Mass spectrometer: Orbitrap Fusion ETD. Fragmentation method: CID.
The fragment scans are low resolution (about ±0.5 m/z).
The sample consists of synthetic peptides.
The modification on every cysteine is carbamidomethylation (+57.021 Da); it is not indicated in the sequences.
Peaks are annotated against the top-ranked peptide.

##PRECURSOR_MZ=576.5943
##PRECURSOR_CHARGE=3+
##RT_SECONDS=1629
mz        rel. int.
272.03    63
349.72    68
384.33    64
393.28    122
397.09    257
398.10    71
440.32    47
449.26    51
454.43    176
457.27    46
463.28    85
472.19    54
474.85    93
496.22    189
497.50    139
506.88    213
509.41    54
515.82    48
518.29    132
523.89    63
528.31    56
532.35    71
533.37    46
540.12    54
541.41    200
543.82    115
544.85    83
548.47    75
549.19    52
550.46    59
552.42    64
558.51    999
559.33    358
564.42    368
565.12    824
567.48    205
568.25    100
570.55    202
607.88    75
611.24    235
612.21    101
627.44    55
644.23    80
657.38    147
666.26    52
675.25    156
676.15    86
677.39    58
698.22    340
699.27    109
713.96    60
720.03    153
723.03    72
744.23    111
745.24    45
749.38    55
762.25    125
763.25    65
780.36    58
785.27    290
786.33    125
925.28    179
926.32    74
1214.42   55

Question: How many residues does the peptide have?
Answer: Number of residues: 15.

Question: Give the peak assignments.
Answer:
mz,ion
272.03,b2-H2O
349.72,y6²⁺
393.28,y7²⁺
397.09,y3
398.10,y3 M+1
463.28,b8-H2O²⁺
472.19,b8²⁺
474.85,y8²⁺
496.22,y4
515.82,b9²⁺
518.29,y9²⁺
570.55,parent-H2O³⁺
611.24,y5
612.21,y5 M+1
627.44,y11²⁺
657.38,b12-H2O²⁺
666.26,b12²⁺
675.25,b6-H2O
698.22,y6
699.27,y6 M+1
720.03,y13²⁺
762.25,b7-H2O
780.36,b7
785.27,y7
786.33,y7 M+1
925.28,b8-H2O
1214.42,b11-H2O

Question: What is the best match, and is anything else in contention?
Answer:
1) ECGKAFSYSSDVIQH, probability 0.99